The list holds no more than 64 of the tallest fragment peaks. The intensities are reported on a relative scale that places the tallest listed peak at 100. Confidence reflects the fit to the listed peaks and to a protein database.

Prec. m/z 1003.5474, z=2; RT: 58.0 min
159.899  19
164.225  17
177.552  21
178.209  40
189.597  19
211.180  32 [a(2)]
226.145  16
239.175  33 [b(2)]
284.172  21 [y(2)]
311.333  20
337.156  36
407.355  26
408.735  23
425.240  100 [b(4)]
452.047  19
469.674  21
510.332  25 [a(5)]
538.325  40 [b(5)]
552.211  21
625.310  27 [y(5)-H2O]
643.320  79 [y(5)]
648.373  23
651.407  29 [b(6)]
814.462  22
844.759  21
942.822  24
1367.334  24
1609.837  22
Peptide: [Delta:H(2)C(2)]-VLADIILEEVEIPFDHK
Confidence: weak, 40%
Not ruled out: none

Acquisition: The biological material was derived from Flavobacterium johnsoniae UW101. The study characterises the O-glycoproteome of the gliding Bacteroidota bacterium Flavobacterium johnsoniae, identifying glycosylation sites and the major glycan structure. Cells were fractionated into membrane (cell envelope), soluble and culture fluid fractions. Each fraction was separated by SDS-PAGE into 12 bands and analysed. Sample conditions: strain: UW101; extract: SDS-PAGE gel bands, trypsin digest. The peptides come from proteins digested with trypsin. The measurements were made on Orbitrap Fusion Lumos.